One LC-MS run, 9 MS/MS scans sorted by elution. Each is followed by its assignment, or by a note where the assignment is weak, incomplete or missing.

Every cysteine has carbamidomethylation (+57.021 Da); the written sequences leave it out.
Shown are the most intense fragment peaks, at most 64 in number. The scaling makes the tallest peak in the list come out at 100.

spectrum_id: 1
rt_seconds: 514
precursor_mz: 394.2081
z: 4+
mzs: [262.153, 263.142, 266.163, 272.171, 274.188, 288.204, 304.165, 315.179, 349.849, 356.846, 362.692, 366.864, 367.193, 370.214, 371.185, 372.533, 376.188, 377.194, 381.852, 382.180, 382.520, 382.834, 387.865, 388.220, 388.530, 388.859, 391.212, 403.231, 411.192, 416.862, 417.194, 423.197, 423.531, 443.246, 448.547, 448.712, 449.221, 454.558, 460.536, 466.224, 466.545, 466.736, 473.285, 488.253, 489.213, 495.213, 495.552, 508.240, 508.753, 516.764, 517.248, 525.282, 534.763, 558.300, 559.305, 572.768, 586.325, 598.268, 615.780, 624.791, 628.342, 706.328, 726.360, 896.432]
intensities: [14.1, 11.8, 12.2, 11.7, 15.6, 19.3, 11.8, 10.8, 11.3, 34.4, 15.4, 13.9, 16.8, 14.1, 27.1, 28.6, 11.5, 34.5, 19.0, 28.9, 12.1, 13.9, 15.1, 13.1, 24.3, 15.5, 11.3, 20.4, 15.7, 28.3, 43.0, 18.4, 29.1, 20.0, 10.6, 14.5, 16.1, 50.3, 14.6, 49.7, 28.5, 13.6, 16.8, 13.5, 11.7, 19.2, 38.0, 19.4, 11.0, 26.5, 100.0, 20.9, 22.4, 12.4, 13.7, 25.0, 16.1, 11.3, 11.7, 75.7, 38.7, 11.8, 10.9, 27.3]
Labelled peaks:
388.220 y4
525.282 y5
263.142 y5^2+
362.692 y7^2+
896.432 y9
448.712 y9^2+
517.248 y10^2+
624.791 y12^2+
416.862 y12^3+
454.558 y13^3+
370.214 y4-H2O
411.192 y8-H2O^2+
508.240 y10-H2O^2+
572.768 y11-NH3^2+
615.780 y12-H2O^2+
516.764 b10-NH3^2+
417.194 y12^3+ iso1
Sequences that fit:
1. LVISQHGDAQHGSPK	secure

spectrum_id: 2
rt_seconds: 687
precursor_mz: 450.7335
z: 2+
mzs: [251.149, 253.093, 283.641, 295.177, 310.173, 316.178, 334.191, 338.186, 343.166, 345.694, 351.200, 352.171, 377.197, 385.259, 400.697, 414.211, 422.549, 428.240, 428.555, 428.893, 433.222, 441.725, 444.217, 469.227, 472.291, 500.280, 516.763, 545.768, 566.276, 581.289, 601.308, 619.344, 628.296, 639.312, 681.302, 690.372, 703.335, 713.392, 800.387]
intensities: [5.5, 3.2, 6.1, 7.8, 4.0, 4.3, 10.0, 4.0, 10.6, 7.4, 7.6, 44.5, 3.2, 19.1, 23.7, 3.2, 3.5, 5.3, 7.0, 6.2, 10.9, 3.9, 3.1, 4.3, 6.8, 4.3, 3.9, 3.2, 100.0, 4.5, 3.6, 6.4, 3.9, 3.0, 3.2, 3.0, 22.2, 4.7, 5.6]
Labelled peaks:
338.186 y2
469.227 y3
566.276 y4
283.641 y4^2+
703.335 y5
352.171 y5^2+
800.387 y6
400.697 y6^2+
334.191 b3
316.178 b3-H2O
Sequences that fit:
1. VPHPMYR as its M+1 isotope	secure

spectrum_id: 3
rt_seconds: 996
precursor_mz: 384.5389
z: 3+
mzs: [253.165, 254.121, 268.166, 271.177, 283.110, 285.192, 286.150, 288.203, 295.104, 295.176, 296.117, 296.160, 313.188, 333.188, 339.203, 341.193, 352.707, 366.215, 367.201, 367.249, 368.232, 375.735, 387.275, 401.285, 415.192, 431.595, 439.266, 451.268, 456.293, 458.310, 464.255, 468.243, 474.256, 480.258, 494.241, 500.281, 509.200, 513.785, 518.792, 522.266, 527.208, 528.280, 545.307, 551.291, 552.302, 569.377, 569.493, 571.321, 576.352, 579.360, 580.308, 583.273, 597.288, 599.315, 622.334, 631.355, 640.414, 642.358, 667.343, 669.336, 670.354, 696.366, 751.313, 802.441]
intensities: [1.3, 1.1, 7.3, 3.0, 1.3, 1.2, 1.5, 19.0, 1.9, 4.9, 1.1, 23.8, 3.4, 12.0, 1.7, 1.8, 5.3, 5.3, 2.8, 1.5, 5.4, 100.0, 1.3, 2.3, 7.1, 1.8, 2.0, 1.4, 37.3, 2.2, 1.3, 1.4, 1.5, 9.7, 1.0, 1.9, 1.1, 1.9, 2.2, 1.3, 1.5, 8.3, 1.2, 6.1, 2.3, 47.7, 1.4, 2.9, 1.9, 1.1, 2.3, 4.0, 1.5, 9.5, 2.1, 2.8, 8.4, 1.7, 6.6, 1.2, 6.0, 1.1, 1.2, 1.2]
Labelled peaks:
333.188 y3
480.258 y4
551.291 y5
622.334 y6
286.150 b2
415.192 b3
528.280 b4
599.315 b5
670.354 b6
500.281 a4
571.321 a5
642.358 a6
Sequences that fit:
1. REELAAFGTR as its M+2 isotope	secure

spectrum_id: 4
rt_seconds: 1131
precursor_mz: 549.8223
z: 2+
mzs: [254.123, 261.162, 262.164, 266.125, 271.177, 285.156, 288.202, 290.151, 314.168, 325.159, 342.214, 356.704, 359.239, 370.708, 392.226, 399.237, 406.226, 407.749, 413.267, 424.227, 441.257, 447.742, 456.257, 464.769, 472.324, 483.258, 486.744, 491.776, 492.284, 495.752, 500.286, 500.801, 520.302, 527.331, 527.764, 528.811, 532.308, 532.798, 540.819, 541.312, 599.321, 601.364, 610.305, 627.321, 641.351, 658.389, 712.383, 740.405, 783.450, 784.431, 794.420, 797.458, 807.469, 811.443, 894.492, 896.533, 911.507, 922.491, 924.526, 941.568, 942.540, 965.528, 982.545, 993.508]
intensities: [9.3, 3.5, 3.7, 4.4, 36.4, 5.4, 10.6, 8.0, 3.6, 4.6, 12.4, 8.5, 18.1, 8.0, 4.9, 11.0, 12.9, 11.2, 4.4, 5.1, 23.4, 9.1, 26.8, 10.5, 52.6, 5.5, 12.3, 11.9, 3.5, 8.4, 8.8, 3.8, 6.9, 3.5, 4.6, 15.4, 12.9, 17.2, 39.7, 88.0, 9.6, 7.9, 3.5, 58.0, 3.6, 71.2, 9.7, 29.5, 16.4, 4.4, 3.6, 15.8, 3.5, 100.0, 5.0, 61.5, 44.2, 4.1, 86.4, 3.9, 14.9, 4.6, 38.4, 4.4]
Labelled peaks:
288.202 y2
359.239 y3
472.324 y4
601.364 y5
658.389 y6
407.749 y7^2+
464.769 y8^2+
500.286 y9^2+
285.156 b3
441.257 b4
627.321 b6
314.168 b6^2+
740.405 b7
370.708 b7^2+
811.443 b8
406.226 b8^2+
924.526 b9
271.177 y2-NH3
342.214 y3-NH3
797.458 y7-NH3
399.237 y7-NH3^2+
911.507 y8-NH3
456.257 y8-NH3^2+
982.545 y9-NH3
491.776 y9-NH3^2+
424.227 b4-NH3
794.420 b8-NH3
783.450 a8
896.533 a9
540.819 precursor-H2O^2+
541.312 precursor-NH3^2+
Sequences that fit:
1. VANRGEIAIR	secure

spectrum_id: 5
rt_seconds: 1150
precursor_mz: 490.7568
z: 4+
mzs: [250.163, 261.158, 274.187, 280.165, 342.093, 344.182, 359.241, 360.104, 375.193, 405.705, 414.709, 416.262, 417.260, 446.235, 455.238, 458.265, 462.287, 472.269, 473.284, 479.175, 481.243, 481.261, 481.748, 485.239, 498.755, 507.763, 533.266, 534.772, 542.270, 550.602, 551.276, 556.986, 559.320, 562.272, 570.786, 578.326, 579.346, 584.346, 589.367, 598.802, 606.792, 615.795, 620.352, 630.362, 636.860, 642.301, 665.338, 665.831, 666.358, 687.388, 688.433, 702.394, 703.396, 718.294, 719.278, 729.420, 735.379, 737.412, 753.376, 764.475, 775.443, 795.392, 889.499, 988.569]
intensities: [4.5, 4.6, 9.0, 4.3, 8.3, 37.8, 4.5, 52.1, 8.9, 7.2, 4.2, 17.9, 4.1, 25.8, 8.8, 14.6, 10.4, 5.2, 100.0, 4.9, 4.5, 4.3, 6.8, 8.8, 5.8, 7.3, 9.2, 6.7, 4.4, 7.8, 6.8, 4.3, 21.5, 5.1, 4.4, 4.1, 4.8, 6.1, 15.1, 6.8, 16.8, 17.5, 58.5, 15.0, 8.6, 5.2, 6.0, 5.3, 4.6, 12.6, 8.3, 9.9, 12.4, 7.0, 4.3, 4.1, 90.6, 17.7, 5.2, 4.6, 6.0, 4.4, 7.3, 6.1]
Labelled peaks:
375.193 y3
446.235 y4
559.320 y5
280.165 y5^2+
630.362 y6
729.420 y7
578.326 b6
414.709 b8^2+
507.763 b10^2+
551.276 b11^2+
615.795 b12^2+
665.338 b13^2+
405.705 b8-H2O^2+
455.238 b9-H2O^2+
498.755 b10-H2O^2+
542.270 b11-H2O^2+
606.792 b12-H2O^2+
Sequences that fit:
1. ARGGHVYSVSSEVALAEAR as its M+1 isotope	secure

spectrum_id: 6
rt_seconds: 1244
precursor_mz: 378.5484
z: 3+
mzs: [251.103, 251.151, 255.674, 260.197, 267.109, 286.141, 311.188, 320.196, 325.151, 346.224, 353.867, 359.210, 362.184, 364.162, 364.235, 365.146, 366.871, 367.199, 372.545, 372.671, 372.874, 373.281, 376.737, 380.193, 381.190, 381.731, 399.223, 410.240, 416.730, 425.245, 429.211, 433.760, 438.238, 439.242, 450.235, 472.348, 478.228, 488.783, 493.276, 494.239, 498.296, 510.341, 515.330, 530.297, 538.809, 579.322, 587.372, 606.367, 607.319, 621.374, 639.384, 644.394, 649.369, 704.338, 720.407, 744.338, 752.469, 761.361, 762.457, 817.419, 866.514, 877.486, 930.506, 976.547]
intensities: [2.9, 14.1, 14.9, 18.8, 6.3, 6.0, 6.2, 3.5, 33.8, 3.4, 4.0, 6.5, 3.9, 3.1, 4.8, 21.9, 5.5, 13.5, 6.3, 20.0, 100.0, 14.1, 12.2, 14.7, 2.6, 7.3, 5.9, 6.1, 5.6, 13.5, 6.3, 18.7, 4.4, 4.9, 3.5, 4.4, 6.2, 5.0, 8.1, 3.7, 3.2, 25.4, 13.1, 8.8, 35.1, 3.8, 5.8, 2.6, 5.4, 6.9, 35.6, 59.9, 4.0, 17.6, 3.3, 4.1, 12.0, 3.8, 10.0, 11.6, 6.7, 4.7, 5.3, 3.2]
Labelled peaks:
260.197 y2
373.281 y3
510.341 y4
255.674 y4^2+
639.384 y5
320.196 y5^2+
752.469 y6
376.737 y6^2+
866.514 y7
433.760 y7^2+
538.809 y9^2+
761.361 b7
621.374 y5-H2O
311.188 y5-H2O^2+
425.245 y7-NH3^2+
530.297 y9-NH3^2+
251.103 b3-NH3
364.162 b4-H2O
365.146 b4-NH3
478.228 b5-NH3
744.338 b7-NH3
372.671 b7-NH3^2+
429.211 b8-NH3^2+
372.545 precursor-H2O^3+
372.874 precursor-NH3^3+
251.151 HI internal
267.109 EH internal
325.151 Q[Ammonia-loss]VN internal
362.184 LEH-H2O internal
364.235 HII internal
380.193 LEH internal
438.238 Q[Ammonia-loss]VNL internal
493.276 LEHI internal
494.239 NLEH internal
Sequences that fit:
1. GQ[Ammonia-loss]VNLEHIIK	favoured

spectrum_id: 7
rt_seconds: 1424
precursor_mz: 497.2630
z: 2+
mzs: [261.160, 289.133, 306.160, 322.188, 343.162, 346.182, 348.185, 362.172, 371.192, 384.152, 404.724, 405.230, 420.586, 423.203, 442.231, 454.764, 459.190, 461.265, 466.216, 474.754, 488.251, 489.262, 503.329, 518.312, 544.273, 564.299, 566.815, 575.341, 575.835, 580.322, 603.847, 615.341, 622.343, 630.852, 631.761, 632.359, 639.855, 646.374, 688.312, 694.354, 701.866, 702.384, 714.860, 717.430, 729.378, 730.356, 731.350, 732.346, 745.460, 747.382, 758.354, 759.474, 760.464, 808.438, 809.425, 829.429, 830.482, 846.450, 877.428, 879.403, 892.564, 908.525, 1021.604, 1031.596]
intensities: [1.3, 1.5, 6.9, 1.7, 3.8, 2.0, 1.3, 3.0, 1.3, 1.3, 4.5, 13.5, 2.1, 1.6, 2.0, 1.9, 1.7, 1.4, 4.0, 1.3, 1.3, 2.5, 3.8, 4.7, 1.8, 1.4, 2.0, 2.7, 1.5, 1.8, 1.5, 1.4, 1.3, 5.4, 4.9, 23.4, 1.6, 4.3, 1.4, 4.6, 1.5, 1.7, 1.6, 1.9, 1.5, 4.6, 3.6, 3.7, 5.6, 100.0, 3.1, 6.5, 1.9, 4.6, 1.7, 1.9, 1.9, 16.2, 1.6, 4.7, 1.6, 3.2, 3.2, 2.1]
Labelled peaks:
306.160 y2
405.230 y3
518.312 y4
632.359 y5
747.382 y6
846.450 y7
362.172 b3
289.133 y2-NH3
729.378 y6-H2O
730.356 y6-NH3
829.429 y7-NH3
459.190 b4-NH3
343.162 DNL internal
442.231 VDNL internal
Sequences that fit:
1. FVDNLVMR	secure

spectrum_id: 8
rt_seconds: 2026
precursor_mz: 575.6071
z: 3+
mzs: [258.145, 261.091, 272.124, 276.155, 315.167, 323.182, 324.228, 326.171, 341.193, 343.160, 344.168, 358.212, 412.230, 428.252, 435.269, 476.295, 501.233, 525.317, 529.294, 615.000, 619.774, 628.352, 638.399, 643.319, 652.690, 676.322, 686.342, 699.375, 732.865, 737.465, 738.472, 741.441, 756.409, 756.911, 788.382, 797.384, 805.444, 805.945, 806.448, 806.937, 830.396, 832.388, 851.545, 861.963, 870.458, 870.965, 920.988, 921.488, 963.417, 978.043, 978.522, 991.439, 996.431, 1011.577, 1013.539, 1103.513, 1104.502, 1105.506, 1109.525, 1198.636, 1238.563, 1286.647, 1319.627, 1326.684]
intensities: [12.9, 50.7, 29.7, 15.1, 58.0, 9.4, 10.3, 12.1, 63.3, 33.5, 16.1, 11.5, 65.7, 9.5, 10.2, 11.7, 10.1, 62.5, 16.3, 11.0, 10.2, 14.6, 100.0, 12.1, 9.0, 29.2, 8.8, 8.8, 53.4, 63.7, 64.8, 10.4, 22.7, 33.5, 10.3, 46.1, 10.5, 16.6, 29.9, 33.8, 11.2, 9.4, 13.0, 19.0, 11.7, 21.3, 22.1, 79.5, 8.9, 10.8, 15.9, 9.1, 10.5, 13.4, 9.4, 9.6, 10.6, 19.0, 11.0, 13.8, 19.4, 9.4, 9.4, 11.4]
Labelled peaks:
276.155 y2
996.431 y8
1109.525 y9
1238.563 y10
619.774 y10^2+
676.322 y11^2+
732.865 y12^2+
797.384 y13^2+
261.091 b2
258.145 y2-H2O
788.382 y13-H2O^2+
Sequences that fit:
1. MEIIELTGYTFEEK with a sodium ion in place of a proton (+21.982 Da) (unlocalised)	probable

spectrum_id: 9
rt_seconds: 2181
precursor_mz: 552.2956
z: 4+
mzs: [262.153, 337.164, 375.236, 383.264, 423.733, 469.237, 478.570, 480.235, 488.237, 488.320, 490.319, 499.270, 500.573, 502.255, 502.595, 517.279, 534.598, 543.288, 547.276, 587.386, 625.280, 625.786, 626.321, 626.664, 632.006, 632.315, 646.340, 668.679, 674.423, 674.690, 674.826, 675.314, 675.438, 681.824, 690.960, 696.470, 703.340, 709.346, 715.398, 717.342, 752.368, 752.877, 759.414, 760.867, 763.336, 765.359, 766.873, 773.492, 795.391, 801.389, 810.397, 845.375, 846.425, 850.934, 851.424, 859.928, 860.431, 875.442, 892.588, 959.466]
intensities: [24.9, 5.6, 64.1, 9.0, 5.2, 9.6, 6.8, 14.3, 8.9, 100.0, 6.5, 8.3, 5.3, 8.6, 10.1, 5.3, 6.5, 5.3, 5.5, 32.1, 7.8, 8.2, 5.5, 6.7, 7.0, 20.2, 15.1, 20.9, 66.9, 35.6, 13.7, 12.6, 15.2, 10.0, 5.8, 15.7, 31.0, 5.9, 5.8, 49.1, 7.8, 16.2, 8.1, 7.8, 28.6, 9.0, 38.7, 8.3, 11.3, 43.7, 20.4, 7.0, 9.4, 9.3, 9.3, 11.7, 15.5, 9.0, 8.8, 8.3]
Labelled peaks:
262.153 y2
375.236 y3
488.320 y4
587.386 y5
674.423 y6
773.492 y7
632.006 y17^3+
674.690 y18^3+
681.824 b12^2+
717.342 b13^2+
766.873 b14^2+
810.397 b15^2+
859.928 b16^2+
801.389 b15-H2O^2+
850.934 b16-H2O^2+
851.424 b16-NH3^2+
860.431 b16^2+ iso1
Sequences that fit:
1. AIQQLGEMKVPEAVSVLLSR + a calcium ion in place of two protons (+37.947 Da) (site open)	uncertain

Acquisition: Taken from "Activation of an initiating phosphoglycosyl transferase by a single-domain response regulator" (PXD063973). Organism of origin: Myxococcus xanthus DK 1622. Sample details: strain: DK1622 background; material: cells. The sample was digested using trypsin. Mass spectrometer Orbitrap Exploris 480, fragmentation HCD.